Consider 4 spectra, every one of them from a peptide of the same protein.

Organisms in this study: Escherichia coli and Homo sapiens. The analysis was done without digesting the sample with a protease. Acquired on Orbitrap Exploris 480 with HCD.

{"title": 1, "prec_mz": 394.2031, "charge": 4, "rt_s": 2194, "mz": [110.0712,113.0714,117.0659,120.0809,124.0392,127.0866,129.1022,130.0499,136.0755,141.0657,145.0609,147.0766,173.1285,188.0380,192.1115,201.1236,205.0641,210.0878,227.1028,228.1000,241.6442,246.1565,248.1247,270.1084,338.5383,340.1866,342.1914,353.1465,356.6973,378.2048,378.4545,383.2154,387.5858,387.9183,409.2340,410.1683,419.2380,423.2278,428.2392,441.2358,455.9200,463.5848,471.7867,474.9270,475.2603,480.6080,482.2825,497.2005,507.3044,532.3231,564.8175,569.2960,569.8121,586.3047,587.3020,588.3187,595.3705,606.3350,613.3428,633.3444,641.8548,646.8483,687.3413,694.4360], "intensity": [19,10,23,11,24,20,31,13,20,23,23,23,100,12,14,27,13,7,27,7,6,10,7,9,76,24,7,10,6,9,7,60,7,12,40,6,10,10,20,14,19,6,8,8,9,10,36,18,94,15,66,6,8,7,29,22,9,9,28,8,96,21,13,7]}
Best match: SGM[+15.9949]GPDYRVLVHRA
Match probability: 99%
Runners-up: nothing close
What each peak is: y2 246.1565; y3 383.2154; y3²⁺ 192.1115; y4 482.2825; y4²⁺ 241.6442; y5 595.3705; y6 694.4360; y8²⁺ 507.3044; y8³⁺ 338.5383; y9²⁺ 564.8175; y10²⁺ 613.3428; y10³⁺ 409.2340; y11²⁺ 641.8548; y11³⁺ 428.2392; b2 145.0609; y11-NH3²⁺ 633.3444; b3-CH4SO 228.1000; b6-CH4SO 497.2005; a2 117.0659; p-CH4SO⁴⁺ 378.2048; internal GM[+15.9949] 205.0641; internal GPD 270.1084; internal YRV 419.2380; internal YRVL 532.3231; immonium H 110.0712; immonium Y 136.0755; p-CH4SO⁴⁺ iso1 378.4545

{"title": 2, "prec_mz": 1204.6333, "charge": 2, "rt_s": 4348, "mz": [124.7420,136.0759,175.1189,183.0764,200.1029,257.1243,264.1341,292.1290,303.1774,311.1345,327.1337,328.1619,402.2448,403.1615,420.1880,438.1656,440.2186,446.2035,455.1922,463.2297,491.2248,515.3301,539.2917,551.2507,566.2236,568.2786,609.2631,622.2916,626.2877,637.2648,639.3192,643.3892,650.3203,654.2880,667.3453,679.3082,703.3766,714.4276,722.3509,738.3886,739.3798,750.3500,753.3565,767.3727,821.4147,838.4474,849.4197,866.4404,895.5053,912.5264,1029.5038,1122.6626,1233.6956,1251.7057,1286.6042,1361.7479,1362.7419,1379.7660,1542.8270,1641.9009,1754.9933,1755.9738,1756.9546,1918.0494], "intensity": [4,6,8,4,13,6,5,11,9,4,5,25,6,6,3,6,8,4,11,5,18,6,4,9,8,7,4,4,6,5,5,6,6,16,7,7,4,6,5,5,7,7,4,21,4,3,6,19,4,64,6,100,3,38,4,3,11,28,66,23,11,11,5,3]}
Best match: AQQYYLVYQEPIPTAQLVQR
Match probability: 99%
Runners-up: nothing close
What each peak is: y1 175.1189; y2 303.1774; y3 402.2448; y4 515.3301; y5 643.3892; y6 714.4276; y8 912.5264; y10 1122.6626; y11 1251.7057; y12 1379.7660; y13 1542.8270; y14 1641.9009; y15 1754.9933; y16 1918.0494; b2 200.1029; b3 328.1619; b4 491.2248; b5 654.2880; b6 767.3727; b7 866.4404; b8 1029.5038; b10 1286.6042; y8-NH3 895.5053; y11-H2O 1233.6956; y12-H2O 1361.7479; y12-NH3 1362.7419; b2-NH3 183.0764; b3-NH3 311.1345; b5-NH3 637.2648; b6-NH3 750.3500; b7-NH3 849.4197; a4 463.2297; a6 739.3798; a7 838.4474; internal QQ 257.1243; internal QY-CO 264.1341; internal QY 292.1290; internal YY 327.1337; internal QQY 420.1880; internal YYL 440.2186; internal QYY 455.1922; internal QYYL 568.2786; immonium Y 136.0759

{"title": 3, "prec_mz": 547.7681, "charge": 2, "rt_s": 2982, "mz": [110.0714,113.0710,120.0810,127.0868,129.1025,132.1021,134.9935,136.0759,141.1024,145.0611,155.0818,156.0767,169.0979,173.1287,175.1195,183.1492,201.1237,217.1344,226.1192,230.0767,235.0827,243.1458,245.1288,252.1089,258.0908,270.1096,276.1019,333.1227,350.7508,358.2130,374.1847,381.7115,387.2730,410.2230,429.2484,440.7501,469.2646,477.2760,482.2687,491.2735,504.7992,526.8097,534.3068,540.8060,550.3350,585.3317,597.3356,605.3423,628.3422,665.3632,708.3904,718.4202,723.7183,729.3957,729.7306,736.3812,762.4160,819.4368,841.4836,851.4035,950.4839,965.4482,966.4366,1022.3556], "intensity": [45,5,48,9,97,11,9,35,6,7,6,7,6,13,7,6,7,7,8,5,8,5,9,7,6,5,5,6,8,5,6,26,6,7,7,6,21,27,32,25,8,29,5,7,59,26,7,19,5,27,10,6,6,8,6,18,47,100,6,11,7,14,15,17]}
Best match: SGMGPDYRVL
Match probability: 99%
Runners-up: nothing close
What each peak is: y1 132.1021; y3 387.2730; y4 550.3350; y5 665.3632; y6 762.4160; y6²⁺ 381.7115; y7 819.4368; y7²⁺ 410.2230; y8 950.4839; b2 145.0611; b3 276.1019; b4 333.1227; b3-H2O 258.0908; internal GPD 270.1096; immonium Y 136.0759

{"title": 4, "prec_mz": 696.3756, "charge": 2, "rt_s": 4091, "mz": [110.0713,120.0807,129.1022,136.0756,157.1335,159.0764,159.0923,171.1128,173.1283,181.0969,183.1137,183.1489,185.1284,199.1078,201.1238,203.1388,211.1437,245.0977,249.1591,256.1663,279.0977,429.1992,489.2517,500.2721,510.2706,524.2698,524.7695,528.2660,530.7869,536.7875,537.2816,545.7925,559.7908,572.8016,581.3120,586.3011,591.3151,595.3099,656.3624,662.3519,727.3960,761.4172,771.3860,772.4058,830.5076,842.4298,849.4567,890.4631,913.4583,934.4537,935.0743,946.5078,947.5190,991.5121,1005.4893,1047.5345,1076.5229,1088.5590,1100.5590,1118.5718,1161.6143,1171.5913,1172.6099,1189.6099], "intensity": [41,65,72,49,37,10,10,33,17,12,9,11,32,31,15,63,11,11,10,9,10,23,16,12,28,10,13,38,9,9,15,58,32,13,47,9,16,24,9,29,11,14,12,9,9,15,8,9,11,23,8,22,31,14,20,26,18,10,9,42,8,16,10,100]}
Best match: TPTEVKDYLAAIA
Match probability: 98%
Runners-up: nothing close
What each peak is: y2 203.1388; b2 199.1078; b4 429.1992; b5 528.2660; b6 656.3624; b7 771.3860; b8 934.4537; b9 1047.5345; b9²⁺ 524.2698; b10 1118.5718; b10²⁺ 559.7908; b11 1189.6099; b11²⁺ 595.3099; y2-H2O 185.1284; y3-H2O 256.1663; b2-H2O 181.0969; b10-H2O 1100.5590; b11-H2O 1171.5913; b11-H2O²⁺ 586.3011; a2 171.1128; a5 500.2721; a11 1161.6143; internal DY 279.0977; immonium Y 136.0756

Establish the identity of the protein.
Proteasome subunit alpha type-2 (PSMA2, P25787, Homo sapiens).

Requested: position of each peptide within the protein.
SGMGPDYRVL (77-86), SGMGPDYRVLVHRA (77-90), AQQYYLVYQEPIPTAQLVQR (94-113), TPTEVKDYLAAIA (222-234).

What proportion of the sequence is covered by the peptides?
covered=47; length=234 residues; coverage=20%